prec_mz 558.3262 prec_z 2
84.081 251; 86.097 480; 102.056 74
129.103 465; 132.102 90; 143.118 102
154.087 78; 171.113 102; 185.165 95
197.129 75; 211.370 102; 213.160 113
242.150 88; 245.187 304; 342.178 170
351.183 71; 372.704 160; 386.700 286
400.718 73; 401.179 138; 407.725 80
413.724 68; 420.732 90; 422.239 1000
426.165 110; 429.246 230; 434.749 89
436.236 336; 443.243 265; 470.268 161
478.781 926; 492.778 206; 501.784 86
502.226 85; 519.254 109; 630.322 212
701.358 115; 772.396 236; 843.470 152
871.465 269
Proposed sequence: REDTKAAVLL, 0.99
Explained intensity: 44%; Protein match: ATP-dependent RNA helicase DDX54 (DDX54, Q8TDD1); Protein positions: 319-328; Taxon: Homo sapiens; Neutral mass: 1114.638 Da
Peak identities:
* 84.08 = imm. K-17
* 86.10 = imm. L/I
* 102.06 = imm. E
* 132.10 = y1
* 242.15 = AAV internal
* 245.19 = y2
* 342.18 = b6-18^2+
* 351.18 = b6^2+
* 386.70 = b7^2+
* 401.18 = b3
* 436.24 = b8^2+
* 492.78 = b9^2+
* 502.23 = b4
* 630.32 = b5
* 701.36 = b6
* 772.40 = b7
* 843.47 = a8
* 871.47 = b8

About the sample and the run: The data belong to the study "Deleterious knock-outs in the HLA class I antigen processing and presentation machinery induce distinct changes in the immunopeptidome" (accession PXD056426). Source organism: Homo sapiens. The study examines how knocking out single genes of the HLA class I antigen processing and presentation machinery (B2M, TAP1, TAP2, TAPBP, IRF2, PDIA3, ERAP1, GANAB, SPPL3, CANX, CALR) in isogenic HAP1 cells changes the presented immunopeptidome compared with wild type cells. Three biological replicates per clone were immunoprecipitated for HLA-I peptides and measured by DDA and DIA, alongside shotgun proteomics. The sample: strain: HAP1; material: cultured cells; extract: HLA class I immunopeptides (W6/32 immunoprecipitation). There was no protease digestion in this experiment. The mass spectrometer used was Q Exactive HF, with HCD as the fragmentation method.